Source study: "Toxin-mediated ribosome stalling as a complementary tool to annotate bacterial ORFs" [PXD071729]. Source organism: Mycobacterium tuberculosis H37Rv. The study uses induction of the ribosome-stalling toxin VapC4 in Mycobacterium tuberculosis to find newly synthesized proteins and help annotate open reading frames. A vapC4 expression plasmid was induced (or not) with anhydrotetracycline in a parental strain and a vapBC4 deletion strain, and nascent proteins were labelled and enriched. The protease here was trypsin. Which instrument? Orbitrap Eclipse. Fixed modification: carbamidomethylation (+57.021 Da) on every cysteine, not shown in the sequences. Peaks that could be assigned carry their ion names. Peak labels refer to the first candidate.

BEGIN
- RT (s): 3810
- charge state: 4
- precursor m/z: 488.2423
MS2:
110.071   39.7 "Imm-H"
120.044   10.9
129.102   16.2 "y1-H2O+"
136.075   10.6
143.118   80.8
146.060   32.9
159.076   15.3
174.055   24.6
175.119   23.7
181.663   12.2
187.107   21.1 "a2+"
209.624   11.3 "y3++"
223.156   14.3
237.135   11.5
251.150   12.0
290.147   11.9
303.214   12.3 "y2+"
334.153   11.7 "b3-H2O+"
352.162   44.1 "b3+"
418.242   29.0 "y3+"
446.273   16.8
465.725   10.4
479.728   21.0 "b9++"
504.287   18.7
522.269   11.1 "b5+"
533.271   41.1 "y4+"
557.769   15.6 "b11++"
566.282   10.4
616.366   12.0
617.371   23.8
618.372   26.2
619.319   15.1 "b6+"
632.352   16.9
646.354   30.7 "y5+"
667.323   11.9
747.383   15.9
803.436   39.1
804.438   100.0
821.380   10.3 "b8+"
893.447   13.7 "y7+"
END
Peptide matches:
#1 DVHIGPSDHVGW(kyn)LDDRK, 90%
Formula: C84H128N26O28; Calculated monoisotopic mass: 1948.9391 Da; Error: +0.5 ppm; Bonds covered: 11 of 16; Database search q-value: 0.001; Measured neutral mass: 1948.940 Da